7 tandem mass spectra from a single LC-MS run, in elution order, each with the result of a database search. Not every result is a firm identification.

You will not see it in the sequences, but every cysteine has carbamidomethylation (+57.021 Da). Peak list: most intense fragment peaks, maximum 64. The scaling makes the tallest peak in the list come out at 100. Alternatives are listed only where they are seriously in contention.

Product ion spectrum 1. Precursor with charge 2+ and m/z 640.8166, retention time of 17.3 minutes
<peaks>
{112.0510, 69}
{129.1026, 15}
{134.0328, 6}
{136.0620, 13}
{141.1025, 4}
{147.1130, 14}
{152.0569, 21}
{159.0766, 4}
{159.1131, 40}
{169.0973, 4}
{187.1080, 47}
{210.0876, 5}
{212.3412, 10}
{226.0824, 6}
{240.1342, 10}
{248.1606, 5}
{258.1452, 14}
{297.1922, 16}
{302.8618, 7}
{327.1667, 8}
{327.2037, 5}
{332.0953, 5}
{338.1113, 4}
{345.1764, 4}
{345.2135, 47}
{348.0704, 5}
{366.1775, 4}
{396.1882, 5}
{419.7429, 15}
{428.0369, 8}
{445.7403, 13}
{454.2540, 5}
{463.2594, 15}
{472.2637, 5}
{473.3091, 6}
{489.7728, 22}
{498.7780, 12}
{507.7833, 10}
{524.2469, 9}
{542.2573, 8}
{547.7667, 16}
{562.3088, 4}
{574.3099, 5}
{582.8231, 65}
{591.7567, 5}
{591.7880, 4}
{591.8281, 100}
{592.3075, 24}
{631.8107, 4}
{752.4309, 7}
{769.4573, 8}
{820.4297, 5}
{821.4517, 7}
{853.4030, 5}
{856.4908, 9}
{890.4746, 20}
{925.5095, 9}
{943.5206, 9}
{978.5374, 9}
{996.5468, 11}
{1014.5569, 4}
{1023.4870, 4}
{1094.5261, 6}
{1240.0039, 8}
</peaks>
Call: SVASS(ph)QPAKPTK
Probability correct: 0.80
Alternatives: SVAS(ph)SQPAKPTK, probability 0.20
Peak labels (best match): y1 at 147.1130, y2 at 248.1606, y3 at 345.2135, y4 at 473.3091, y7 at 769.4573, y9 at 1023.4870, y10 at 1094.5261, y10^2 at 547.7667, b2 at 187.1080, b3 at 258.1452, b4 at 345.1764, y1-H2O at 129.1026, y3-H2O at 327.2037, y7-NH3 at 752.4309, y8-H3PO4^2 at 419.7429, y9-H3PO4 at 925.5095, y9-H3PO4^2 at 463.2594, y10-H3PO4 at 996.5468, y10-H3PO4^2 at 498.7780, b2-H2O at 169.0973, b3-H2O at 240.1342, b4-H2O at 327.1667, b6-H3PO4 at 542.2573, a2 at 159.1131, precursor-H3PO4^2 at 591.8281, precursor-H2O^2 at 631.8107, internal AS at 159.0766, internal PAK at 297.1922

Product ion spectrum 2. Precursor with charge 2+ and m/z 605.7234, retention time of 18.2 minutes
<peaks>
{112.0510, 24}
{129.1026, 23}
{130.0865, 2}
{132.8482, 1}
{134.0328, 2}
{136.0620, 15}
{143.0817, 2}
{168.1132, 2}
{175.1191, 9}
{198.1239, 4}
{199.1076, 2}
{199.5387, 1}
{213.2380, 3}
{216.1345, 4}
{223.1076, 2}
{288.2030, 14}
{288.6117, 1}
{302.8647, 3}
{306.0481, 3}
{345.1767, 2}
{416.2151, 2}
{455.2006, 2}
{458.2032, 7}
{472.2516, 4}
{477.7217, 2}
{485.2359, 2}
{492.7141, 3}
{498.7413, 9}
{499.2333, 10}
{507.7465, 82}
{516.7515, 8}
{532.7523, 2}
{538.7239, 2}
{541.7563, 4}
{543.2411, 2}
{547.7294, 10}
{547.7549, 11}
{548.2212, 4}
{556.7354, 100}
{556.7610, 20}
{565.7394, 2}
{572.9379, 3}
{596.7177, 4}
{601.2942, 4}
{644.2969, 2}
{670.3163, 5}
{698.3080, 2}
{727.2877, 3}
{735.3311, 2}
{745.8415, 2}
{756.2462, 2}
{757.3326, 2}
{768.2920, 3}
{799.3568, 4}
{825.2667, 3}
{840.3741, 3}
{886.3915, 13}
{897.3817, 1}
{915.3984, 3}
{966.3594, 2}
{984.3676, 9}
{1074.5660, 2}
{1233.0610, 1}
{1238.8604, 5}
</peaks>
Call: KSES(ph)EDS(ph)IR
Probability correct: 0.99
Calculated mass: 1209.4316 Da
Peak labels: y1 at 175.1191, y2 at 288.2030, y3 at 455.2006, b2 at 216.1345, b3 at 345.1767, b6 at 756.2462, y4-H3PO4 at 472.2516, y5-H3PO4 at 601.2942, y6-H3PO4 at 768.2920, y8-H3PO4 at 984.3676, b2-H2O at 198.1239, b2-NH3 at 199.1076, b5-H3PO4 at 543.2411, b7-H3PO4 at 825.2667, precursor-H3PO4^2 at 556.7354, precursor-H2O^2 at 596.7177

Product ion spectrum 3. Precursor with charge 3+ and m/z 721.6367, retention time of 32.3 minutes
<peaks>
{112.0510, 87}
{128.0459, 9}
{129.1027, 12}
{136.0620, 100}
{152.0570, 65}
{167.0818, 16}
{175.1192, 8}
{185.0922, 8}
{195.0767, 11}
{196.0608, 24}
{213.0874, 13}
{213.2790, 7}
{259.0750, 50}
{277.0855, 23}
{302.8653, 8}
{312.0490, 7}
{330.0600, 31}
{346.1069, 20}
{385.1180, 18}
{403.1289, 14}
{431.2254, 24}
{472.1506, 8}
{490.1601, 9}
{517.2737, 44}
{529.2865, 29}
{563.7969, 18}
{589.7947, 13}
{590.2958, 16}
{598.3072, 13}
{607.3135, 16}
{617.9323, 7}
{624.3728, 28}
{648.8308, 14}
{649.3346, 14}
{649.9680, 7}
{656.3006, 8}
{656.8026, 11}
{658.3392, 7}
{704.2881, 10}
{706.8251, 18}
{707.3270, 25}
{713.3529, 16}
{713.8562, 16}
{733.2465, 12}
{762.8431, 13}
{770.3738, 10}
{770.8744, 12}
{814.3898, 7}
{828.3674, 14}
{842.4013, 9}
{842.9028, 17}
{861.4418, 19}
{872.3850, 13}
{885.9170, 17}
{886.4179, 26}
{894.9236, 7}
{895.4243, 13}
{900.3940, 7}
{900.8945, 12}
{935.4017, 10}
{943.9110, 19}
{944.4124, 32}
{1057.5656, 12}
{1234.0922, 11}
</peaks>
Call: EM(ox)SGSNETSS(ph)PVSEKPSASR
Probability correct: 0.95
Calculated mass: 2161.8835 Da
Peak labels: y1 at 175.1192, y5 at 517.2737, y8 at 861.4418, y8^2 at 431.2254, y10 at 1057.5656, y10^2 at 529.2865, y12^2 at 656.3006, y13^2 at 706.8251, y15^2 at 828.3674, y17^2 at 900.3940, y18^2 at 943.9110, b2 at 277.0855, y11-H3PO4^2 at 563.7969, y12-H3PO4^2 at 607.3135, y18-H3PO4^2 at 894.9236, y18-NH3^2 at 935.4017, b2-CH4SO at 213.0874, b2-H2O at 259.0750, b3-H2O at 346.1069, b4-H2O at 403.1289, b5-H2O at 490.1601, b7-H2O at 733.2465, y12^2+i at 656.8026, y13^2+i at 707.3270, y18-H3PO4^2+i at 895.4243, y17^2+i at 900.8945, y18^2+i at 944.4124

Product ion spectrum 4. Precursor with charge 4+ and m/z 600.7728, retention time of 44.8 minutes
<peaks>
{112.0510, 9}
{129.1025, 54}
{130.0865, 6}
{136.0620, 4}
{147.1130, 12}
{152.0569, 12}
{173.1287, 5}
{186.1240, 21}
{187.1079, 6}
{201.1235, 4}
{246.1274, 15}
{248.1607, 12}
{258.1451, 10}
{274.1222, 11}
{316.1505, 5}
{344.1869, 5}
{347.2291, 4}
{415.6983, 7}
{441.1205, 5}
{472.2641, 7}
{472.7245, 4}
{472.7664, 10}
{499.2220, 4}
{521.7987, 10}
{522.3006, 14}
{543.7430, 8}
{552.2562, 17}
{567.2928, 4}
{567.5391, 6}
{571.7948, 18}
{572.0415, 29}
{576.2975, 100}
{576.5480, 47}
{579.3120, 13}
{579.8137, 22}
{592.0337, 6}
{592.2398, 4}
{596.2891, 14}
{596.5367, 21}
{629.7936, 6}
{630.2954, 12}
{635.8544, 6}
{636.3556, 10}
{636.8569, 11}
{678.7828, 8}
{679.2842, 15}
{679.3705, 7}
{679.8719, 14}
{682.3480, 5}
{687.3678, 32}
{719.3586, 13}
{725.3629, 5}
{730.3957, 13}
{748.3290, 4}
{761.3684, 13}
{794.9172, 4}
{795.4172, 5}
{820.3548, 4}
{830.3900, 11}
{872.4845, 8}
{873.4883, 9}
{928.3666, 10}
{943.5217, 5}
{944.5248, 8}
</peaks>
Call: DKTESVTSGPMS(ph)PEGSPSKSPSK
Probability correct: 0.20
Alternatives: DKTESVTSGPMSPEGS(ph)PSKSPSK, probability 0.20; DKTESVTSGPMSPEGSPSKS(ph)PSK, probability 0.10
Peak labels (best match): y1 at 147.1130, y14^2 at 748.3290, y14^3 at 499.2220, y16^2 at 820.3548, b7 at 761.3684, y1-H2O at 129.1025, y1-NH3 at 130.0865, b8-H2O at 830.3900, b8-H2O^2 at 415.6983

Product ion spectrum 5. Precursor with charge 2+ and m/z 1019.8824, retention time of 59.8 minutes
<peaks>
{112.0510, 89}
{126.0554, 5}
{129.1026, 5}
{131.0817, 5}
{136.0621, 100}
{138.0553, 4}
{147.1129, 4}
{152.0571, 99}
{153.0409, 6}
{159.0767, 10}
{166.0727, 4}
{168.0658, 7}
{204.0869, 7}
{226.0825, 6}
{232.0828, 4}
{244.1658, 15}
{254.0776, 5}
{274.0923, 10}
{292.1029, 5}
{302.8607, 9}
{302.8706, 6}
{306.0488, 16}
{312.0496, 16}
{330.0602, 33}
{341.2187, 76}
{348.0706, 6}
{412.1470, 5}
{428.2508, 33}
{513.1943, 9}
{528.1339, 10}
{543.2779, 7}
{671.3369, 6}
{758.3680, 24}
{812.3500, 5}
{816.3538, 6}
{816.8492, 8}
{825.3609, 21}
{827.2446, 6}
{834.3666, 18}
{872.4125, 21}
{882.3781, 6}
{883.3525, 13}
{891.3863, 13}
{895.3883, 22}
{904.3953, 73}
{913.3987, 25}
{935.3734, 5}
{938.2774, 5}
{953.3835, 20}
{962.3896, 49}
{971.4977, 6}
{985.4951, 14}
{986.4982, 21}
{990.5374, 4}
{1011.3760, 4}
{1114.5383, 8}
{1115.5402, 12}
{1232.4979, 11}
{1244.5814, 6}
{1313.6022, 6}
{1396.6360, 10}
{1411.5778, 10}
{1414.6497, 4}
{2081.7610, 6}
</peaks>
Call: SASS(ph)DTS(ph)EELNSQDSPPK
Probability correct: 0.30
Alternatives: SAS(ph)SDTS(ph)EELNSQDSPPK, probability 0.25; SASS(ph)DT(ph)SEELNSQDSPPK, probability 0.15; SAS(ph)SDT(ph)SEELNSQDSPPK, probability 0.15
Peak labels (best match): y1 at 147.1129, y2 at 244.1658, y3 at 341.2187, y4 at 428.2508, y5 at 543.2779, y6 at 671.3369, y7 at 758.3680, y8 at 872.4125, y9 at 985.4951, y10 at 1114.5383, b2 at 159.0767, b5 at 528.1339, y1-H2O at 129.1026, b8-H3PO4 at 827.2446, a2 at 131.0817, precursor-NH3^2 at 1011.3760

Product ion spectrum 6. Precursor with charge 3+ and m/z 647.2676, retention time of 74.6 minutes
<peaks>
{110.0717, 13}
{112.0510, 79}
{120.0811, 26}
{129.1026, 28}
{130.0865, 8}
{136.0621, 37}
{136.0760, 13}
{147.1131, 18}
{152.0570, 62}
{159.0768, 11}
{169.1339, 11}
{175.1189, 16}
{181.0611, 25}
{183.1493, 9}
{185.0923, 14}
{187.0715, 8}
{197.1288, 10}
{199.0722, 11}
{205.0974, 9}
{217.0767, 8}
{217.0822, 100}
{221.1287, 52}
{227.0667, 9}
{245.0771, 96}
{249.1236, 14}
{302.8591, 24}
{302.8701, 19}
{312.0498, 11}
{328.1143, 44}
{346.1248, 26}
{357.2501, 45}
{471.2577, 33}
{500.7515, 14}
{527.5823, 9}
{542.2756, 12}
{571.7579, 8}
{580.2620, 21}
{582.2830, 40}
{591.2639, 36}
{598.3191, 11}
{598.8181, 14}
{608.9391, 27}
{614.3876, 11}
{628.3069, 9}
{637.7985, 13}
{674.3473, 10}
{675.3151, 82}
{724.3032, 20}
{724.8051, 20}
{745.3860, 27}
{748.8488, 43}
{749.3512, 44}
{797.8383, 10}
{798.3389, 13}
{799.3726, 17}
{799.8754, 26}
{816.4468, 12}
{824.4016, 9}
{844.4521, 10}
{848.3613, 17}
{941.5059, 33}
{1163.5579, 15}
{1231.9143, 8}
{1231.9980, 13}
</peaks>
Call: DETFGEYS(ph)DSDEKPLK
Probability correct: 0.95
Calculated mass: 1938.7772 Da
Peak labels: y1 at 147.1131, y3 at 357.2501, y5 at 614.3876, y7 at 816.4468, y12^2 at 724.3032, y13^2 at 797.8383, y14^2 at 848.3613, b2 at 245.0771, b3 at 346.1248, y1-H2O at 129.1026, y1-NH3 at 130.0865, y9-H3PO4^2 at 500.7515, y10-H3PO4 at 1163.5579, y10-H3PO4^2 at 582.2830, y12-H3PO4^2 at 675.3151, y13-H3PO4^2 at 748.8488, y14-H3PO4^2 at 799.3726, b2-H2O at 227.0667, b3-H2O at 328.1143, a2 at 217.0822, internal GE-CO at 159.0768, internal GE at 187.0715, internal FG at 205.0974, internal TF-CO at 221.1287, internal TF at 249.1236, imm F at 120.0811, imm Y at 136.0760, y12^2+i at 724.8051, y13-H3PO4^2+i at 749.3512, y13^2+i at 798.3389, y14-H3PO4^2+i at 799.8754

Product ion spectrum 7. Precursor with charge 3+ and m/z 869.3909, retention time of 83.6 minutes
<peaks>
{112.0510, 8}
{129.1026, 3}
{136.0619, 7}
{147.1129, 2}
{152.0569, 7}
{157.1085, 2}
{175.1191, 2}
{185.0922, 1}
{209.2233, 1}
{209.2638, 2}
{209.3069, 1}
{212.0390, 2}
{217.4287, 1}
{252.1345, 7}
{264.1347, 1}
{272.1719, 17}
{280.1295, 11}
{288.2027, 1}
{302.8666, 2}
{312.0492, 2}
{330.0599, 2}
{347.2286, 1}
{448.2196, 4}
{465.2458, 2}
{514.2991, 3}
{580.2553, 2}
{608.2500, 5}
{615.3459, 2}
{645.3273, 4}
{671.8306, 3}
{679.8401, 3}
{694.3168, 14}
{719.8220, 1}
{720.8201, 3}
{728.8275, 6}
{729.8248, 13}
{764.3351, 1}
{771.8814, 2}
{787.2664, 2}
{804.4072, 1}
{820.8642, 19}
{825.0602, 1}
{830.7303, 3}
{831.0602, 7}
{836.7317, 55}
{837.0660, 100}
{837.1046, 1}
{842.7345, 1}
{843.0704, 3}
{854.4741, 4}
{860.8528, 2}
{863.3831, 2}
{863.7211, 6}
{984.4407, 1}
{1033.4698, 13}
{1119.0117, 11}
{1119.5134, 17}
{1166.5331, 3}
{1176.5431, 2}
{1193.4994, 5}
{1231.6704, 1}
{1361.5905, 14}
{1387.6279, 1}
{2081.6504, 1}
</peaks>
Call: RPLAPEEEEDAGCRDLESLS(ph)PR
Probability correct: 0.80
Alternatives: RPLAPEEEEDAGCRDLES(ph)LSPR, probability 0.10
Peak labels (best match): y1 at 175.1191, y2 at 272.1719, y12^2 at 720.8201, b10 at 1166.5331, b15^2 at 863.3831, b17^2 at 984.4407, y1-H2O at 157.1085, y12-H3PO4^2 at 671.8306, y21-H3PO4^2 at 1176.5431, b20-H3PO4^2 at 1119.0117, precursor-H3PO4^3 at 836.7317, precursor-NH3^3 at 863.7211, precursor-H3PO4^3+i at 837.0660, b20-H3PO4^2+i at 1119.5134

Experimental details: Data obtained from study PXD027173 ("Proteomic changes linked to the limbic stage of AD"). The sample was sourced from Homo sapiens. Conditions of this sample: material: brain tissue, entorhinal cortex; clinical group: Alzheimer's disease (Braak stage III-IV); extract: Fe(III)-IMAC phosphopeptide enrichment. Proteins were cut into peptides with trypsin. The fragmentation method was HCD, and the measurements were made on Q Exactive HF.